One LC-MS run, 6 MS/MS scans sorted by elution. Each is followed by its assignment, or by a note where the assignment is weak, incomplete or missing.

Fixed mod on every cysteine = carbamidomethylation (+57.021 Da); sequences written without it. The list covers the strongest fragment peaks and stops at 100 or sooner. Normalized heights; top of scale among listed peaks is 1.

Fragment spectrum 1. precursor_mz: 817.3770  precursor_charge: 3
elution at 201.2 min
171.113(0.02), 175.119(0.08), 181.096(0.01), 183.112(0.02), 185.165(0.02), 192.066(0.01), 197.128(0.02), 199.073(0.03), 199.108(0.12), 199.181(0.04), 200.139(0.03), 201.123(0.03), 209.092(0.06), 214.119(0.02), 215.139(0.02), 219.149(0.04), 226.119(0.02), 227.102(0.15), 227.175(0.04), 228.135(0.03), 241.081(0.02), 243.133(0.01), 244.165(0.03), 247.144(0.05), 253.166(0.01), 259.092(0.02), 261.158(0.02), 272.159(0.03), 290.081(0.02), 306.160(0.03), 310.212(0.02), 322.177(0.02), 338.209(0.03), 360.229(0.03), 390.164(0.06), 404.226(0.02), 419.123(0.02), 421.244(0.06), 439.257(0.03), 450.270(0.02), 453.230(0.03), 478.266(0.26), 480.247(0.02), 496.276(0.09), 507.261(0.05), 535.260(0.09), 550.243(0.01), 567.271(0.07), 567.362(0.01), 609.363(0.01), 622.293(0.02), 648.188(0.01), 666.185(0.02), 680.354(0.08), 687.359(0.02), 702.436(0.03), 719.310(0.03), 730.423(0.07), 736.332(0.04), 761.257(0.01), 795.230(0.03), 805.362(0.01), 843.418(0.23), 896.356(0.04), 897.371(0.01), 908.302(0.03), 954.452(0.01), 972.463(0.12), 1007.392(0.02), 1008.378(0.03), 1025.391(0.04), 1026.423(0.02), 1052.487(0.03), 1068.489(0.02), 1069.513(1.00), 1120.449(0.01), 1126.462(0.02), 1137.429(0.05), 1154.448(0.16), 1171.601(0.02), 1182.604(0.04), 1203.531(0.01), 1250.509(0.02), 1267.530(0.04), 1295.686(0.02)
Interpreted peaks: 1069.513 is y8, 843.418 is y6, 1154.448 is b9, 227.102 is PE internal, 199.108 is PE-CO internal, 972.463 is y7, 535.260 is y8²⁺, 175.119 is y1, 680.354 is y5, 567.271 is y4, 209.092 is PE-H2O internal, 390.164 is PEY internal, 247.144 is b2, 1137.429 is b9-NH3, 507.261 is b4, 1025.391 is b8, 1267.530 is b10, 1182.604 is y9, 896.356 is b7, 227.175 is LI internal, 736.332 is b6, 199.181 is LI-CO internal, 219.149 is a2, 200.139 is LN-CO internal, 1052.487 is y8-NH3, 1008.378 is b8-NH3, 360.229 is b3, 228.135 is LN internal, 453.230 is y3, 719.310 is b6-NH3, 306.160 is y2, 259.092 is EE internal, 215.139 is EL-CO internal, 622.293 is b5, 1007.392 is b8-H2O, 419.123 is CEE internal, 1295.686 is y10, 1250.509 is b10-NH3, 241.081 is EE-H2O internal, 290.081 is CE internal, 261.158 is FI internal, 550.243 is y4-NH3, 954.452 is y7-H2O, 1203.531 is b10-CH4SO, 243.133 is EL internal
Top hit: VFIM[Oxidation]DNCEELIPEYLNFMR with an M+1 precursor
ID confidence: 99%
PTMs: oxidation on M4; Chemical formula: C109H165N25O33S3; Theoretical neutral mass: 2448.1164 Da; Protein match: Heat shock protein 90 alpha family class A member 1 (HSP90AA1, A0A674H9R0); Residues the ladder does not order: V1-F2

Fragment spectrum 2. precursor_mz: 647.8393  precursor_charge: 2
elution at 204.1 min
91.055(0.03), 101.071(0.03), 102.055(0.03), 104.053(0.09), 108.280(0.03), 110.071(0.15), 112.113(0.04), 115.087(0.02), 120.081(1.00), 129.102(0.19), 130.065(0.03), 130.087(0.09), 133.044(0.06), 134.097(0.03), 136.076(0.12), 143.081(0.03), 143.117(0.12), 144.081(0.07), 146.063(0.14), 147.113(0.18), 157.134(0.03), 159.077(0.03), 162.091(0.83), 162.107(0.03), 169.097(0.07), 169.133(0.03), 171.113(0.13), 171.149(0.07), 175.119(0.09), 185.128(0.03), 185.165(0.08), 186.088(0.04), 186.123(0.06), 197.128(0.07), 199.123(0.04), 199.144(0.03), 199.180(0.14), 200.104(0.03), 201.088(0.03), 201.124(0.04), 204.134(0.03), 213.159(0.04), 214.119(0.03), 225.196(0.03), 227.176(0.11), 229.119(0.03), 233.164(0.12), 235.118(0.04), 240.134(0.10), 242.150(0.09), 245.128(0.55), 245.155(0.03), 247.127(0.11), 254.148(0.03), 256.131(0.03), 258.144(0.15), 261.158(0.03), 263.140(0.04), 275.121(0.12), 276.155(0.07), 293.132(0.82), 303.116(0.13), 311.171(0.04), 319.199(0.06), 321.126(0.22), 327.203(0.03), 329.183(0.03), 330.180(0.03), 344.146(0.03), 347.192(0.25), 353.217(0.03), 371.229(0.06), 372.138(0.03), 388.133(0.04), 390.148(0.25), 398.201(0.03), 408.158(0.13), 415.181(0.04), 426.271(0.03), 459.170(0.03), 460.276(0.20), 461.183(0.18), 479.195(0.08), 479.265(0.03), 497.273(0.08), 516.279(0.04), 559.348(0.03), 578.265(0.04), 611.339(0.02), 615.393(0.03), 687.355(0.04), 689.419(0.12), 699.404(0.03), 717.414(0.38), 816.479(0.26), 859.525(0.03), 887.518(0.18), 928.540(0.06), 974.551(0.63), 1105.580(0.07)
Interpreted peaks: 120.081 is imm. F, 162.091 is a1, 293.132 is a2, 974.551 is y10, 717.414 is y7, 816.479 is y8, 347.192 is y3, 390.148 is b3-H2O, 321.126 is b2, 460.276 is y4, 129.102 is y1-H2O, 887.518 is y9, 147.113 is y1, 461.183 is b4-H2O, 258.144 is y2-H2O, 171.113 is AV internal, 408.158 is b3, 303.116 is b2-H2O, 143.117 is AV-CO internal, 242.150 is AVA internal, 104.053 is imm. M, 130.087 is y1-NH3, 185.165 is VL-CO internal, 479.195 is b4, 276.155 is y2, 371.229 is ASVL internal, 578.265 is b5, 213.159 is VL internal, 479.265 is y10-NH3²⁺, 559.348 is y5, 102.055 is imm. E, 157.134 is LA-CO internal, 201.088 is AE internal, 329.183 is y3-H2O, 699.404 is y7-H2O, 185.128 is LA internal, 159.077 is SA internal
Top hit: [Acetyl]-FMSAVASVLAEK
ID confidence: 85%
PTMs: acetylation on the N-terminus; Chemical formula: C58H95N13O18S; Theoretical neutral mass: 1293.6639 Da; Precursor error: +0.1 ppm; Protein match: Hemoglobin alpha, subunit D (HBAD, B5FXM1); Residues the ladder does not order: F1-M2, A6-S7

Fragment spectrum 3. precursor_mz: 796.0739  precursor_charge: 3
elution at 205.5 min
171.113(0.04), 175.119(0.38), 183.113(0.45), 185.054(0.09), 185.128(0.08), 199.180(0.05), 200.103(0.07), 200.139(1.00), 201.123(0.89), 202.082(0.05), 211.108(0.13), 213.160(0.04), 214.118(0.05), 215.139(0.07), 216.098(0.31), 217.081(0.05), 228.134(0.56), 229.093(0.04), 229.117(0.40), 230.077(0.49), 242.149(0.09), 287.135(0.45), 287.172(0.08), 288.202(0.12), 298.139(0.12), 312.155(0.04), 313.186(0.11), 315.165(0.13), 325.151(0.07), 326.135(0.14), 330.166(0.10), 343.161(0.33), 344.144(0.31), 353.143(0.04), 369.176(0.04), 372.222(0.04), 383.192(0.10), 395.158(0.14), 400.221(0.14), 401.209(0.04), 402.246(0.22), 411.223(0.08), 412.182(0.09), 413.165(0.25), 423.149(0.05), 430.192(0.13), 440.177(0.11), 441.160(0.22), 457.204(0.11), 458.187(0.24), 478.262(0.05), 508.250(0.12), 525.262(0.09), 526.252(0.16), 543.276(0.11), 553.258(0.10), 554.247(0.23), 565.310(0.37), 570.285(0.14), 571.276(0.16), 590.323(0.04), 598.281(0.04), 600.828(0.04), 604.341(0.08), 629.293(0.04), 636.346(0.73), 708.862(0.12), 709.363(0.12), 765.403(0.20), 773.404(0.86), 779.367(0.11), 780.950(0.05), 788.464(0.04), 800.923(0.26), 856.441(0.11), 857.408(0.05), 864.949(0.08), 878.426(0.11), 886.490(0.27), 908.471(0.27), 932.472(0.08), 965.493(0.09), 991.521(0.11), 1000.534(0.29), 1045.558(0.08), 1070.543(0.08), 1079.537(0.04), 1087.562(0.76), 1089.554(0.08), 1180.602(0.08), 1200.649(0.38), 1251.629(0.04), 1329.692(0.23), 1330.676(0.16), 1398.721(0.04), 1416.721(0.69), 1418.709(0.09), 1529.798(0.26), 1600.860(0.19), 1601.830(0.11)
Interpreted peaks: 200.139 is a2, 201.123 is LS internal, 773.404 is y6, 1087.562 is y9, 636.346 is y5, 1416.721 is y12, 228.134 is b2, 287.135 is SQA internal, 183.113 is LS-H2O internal, 229.117 is LD internal, 175.119 is y1, 1200.649 is y10, 565.310 is y4, 343.161 is b3, 344.144 is LDN[Deamidated] internal, 216.098 is SQ internal, 1000.534 is y8, 886.490 is y7, 908.471 is y16²⁺, 800.923 is y14²⁺, 1529.798 is y13, 458.187 is b4, 554.247 is b5-NH3, 1329.692 is y11, 402.246 is y3, 441.160 is b4-NH3, 765.403 is y13²⁺, 1600.860 is y14, 571.276 is b5, 326.135 is b3-NH3, 400.221 is LSQA internal, 211.108 is b2-NH3, 430.192 is a4, 315.165 is a3, 709.363 is y12²⁺ 13C, 708.862 is y12²⁺, 288.202 is y2, 313.186 is QAL internal, 440.177 is b4-H2O, 856.441 is y15-NH3²⁺, 543.276 is a5, 553.258 is b5-H2O, 330.166 is LSE internal, 1070.543 is y9-NH3, 185.128 is AL internal, 864.949 is y15²⁺, 200.103 is QA internal, 325.151 is b3-H2O, 217.081 is SE internal, 857.408 is b8, 202.082 is SN internal, 600.828 is y10²⁺, 1398.721 is y12-H2O, 312.155 is LSE-H2O internal
Top hit: NLDN[Deamidated]LSQALSELSNLHAYNLR
ID confidence: 75%
Other possibilities: N[Deamidated]LDNLSQALSELSNLHAYNLR 10%; NLDNLSQALSELSNLHAYNLR with an M+1 precursor 10%
Protein match: Hemoglobin alpha, subunit D (HBAD, A0A674HCY7)

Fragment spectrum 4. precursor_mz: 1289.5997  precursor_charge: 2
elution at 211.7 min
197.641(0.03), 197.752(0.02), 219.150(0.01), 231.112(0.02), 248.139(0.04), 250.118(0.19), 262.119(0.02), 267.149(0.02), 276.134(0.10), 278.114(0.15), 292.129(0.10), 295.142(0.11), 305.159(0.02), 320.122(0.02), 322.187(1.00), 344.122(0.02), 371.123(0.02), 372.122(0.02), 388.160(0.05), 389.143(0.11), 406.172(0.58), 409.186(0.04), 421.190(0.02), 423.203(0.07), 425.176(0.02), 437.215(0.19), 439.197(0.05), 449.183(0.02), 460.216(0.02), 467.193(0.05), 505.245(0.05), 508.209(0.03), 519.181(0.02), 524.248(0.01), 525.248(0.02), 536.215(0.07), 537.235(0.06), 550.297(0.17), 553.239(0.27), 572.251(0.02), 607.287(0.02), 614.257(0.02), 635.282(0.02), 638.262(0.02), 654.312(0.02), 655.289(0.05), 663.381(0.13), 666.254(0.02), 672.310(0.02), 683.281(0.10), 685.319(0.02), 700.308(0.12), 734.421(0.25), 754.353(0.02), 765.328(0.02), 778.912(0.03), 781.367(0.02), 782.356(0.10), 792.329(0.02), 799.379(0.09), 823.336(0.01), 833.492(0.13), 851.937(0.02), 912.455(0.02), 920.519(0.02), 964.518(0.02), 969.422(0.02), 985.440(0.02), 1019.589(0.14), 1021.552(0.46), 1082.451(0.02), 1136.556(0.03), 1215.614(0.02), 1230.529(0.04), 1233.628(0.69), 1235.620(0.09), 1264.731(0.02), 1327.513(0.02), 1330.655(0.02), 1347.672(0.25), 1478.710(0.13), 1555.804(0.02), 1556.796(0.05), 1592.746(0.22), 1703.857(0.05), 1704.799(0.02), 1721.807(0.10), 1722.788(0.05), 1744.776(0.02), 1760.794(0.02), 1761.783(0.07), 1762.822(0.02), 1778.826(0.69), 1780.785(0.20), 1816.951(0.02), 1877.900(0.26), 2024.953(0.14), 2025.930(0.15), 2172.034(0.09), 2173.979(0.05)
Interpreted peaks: 322.187 is y2, 1778.826 is y16, 1233.628 is y11, 406.172 is b3, 1021.552 is y9, 553.239 is b4, 1877.900 is y17, 1347.672 is y12, 734.421 is y6, 1592.746 is y14, 250.118 is a2, 437.215 is y3, 550.297 is y4, 278.114 is b2, 2024.953 is y18, 1478.710 is y13, 663.381 is y5, 833.492 is y7, 700.308 is b5, 295.142 is FF internal, 389.143 is b3-NH3, 292.129 is YQ internal, 276.134 is QF internal, 1721.807 is y15, 782.356 is b6-NH3, 683.281 is b5-NH3, 2172.034 is y19, 799.379 is b6, 536.215 is b4-NH3, 423.203 is QFF internal, 1761.783 is y16-NH3, 439.197 is YQF internal, 388.160 is b3-H2O, 248.139 is QF-CO internal, 1230.529 is b10, 525.248 is a4, 267.149 is FF-CO internal, 1082.451 is b9-NH3, 1330.655 is y12-NH3, 672.310 is a5, 1215.614 is y11-H2O, 1760.794 is y16-H2O, 305.159 is y2-NH3, 985.440 is b8, 781.367 is b6-H2O, 964.518 is y8
Top hit: NYQFFVGENMNPDGMVALLDFR with an M+1 precursor
ID confidence: 99%
PTMs: none; Chemical formula: C116H169N29O34S2; Theoretical neutral mass: 2576.1828 Da; Protein match: Tumor protein, translationally-controlled 1 (TPT1, A0A674GUS9); Residues the ladder does not order: N1-Y2, P12-D13, F21-R22

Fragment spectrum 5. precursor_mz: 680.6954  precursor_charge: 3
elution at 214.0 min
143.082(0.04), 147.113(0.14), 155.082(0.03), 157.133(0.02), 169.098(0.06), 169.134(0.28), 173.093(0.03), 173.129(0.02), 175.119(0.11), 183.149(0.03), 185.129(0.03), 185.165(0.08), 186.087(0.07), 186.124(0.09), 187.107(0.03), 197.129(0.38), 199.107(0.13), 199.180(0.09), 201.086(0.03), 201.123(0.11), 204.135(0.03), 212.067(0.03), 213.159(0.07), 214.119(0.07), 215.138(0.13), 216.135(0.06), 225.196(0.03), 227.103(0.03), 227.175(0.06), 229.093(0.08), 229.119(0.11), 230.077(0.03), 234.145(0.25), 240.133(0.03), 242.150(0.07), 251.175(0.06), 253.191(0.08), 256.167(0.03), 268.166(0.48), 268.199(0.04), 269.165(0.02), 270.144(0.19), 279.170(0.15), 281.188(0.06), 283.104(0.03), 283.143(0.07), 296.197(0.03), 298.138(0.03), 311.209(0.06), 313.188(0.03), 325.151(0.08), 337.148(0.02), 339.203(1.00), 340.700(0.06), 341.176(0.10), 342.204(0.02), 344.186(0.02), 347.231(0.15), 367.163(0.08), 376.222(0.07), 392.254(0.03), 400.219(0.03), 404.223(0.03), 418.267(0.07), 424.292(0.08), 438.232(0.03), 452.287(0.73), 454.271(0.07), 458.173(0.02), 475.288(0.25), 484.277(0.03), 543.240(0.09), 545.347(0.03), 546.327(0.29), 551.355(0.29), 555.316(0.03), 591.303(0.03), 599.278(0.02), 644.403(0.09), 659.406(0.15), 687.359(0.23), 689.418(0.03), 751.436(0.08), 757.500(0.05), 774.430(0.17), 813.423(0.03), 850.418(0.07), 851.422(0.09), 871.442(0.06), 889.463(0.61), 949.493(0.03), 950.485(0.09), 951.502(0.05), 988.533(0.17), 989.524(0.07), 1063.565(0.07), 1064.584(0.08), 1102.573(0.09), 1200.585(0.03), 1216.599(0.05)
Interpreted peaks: 889.463 is y9, 546.327 is y6, 234.145 is y2, 475.288 is y5, 270.144 is b3, 774.430 is y8, 988.533 is y10, 659.406 is y7, 347.231 is y3, 147.113 is y1, 199.107 is b2, 201.123 is y4-NH3²⁺, 341.176 is b4, 1102.573 is y11, 418.267 is y4, 242.150 is a3, 214.119 is AAA internal, 454.271 is b5, 871.442 is y9-H2O, 216.135 is y2-H2O, 1216.599 is y12, 313.188 is a4, 256.167 is AAL internal, 342.204 is LVE internal
Top hit: [Formyl]-VAAALVEAANNVDDLAGALSK
ID confidence: 85%
PTMs: formylation on the N-terminus; Chemical formula: C87H146N24O32; Theoretical neutral mass: 2039.0535 Da; Precursor error: +5.3 ppm; Residues the ladder does not order: V1-A2, V6-A9

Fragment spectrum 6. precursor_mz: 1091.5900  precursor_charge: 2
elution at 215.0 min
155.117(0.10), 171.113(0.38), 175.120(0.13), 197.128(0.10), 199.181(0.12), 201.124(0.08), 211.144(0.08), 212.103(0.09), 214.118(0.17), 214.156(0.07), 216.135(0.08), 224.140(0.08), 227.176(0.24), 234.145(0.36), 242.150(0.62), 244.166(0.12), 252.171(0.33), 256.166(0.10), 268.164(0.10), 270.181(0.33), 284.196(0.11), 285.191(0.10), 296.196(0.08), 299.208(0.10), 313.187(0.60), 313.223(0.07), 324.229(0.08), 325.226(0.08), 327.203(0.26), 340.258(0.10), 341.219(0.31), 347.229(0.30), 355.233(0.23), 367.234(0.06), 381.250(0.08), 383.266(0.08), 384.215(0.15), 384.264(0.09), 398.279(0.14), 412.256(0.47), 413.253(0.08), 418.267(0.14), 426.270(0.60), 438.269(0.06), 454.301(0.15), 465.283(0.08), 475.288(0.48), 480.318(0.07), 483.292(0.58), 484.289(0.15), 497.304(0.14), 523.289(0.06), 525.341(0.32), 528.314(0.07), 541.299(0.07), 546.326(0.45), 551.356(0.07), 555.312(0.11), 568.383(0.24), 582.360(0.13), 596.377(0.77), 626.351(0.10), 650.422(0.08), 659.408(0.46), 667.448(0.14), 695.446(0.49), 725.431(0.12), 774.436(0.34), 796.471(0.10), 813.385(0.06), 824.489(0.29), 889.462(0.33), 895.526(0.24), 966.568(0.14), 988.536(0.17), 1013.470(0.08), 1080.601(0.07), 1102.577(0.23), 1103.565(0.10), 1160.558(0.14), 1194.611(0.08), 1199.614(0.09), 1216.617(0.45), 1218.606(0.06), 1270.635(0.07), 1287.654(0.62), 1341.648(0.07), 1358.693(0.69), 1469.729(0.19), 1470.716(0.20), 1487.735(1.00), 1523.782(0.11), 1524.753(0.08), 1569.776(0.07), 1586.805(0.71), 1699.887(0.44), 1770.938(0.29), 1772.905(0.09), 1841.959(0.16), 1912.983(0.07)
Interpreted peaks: 1487.735 is y15, 596.377 is b6, 1586.805 is y16, 1358.693 is y14, 242.150 is VAA internal, 1287.654 is y13, 313.187 is VAAA internal, 483.292 is b5, 695.446 is b7, 475.288 is y5, 412.256 is b4, 659.408 is y7, 1216.617 is y12, 546.326 is y6, 1699.887 is y17, 171.113 is b1, 234.145 is y2, 774.436 is y8, 270.181 is b2, 252.171 is b2-H2O, 889.462 is y9, 341.219 is b3, 347.229 is y3, 824.489 is b8, 1770.938 is y18, 327.203 is AAAL internal, 568.383 is a6, 895.526 is b9, 355.233 is AALV internal, 1102.577 is y11, 1470.716 is y15-NH3, 1469.729 is y15-H2O, 988.536 is y10, 214.118 is NV internal, 1841.959 is y19, 966.568 is b10, 667.448 is a7, 418.267 is y4, 284.196 is ALV internal, 1523.782 is b15, 256.166 is AAL internal, 465.283 is b5-H2O, 216.135 is y2-H2O, 201.124 is LS internal, 1912.983 is y20, 528.314 is y6-H2O, 1080.601 is b11, 1569.776 is y16-NH3, 313.223 is a3, 1270.635 is y13-NH3
Top hit: [Acetyl]-KVAAALVEAANNVDDLAGALSK
ID confidence: 90%
PTMs: acetylation on the N-terminus; Chemical formula: C94H160N26O33; Theoretical neutral mass: 2181.1641 Da; Precursor error: +0.6 ppm; Residues the ladder does not order: S21-K22

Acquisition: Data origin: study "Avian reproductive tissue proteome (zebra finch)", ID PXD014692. Organism of origin: Taeniopygia guttata. Conditions of this sample: run type: fraction series; extract: RIPA buffer protein extract, SDS-PAGE in-gel tryptic digest. Proteins were cut into peptides with trypsin. The spectra come from Q Exactive, and fragmentation was by HCD.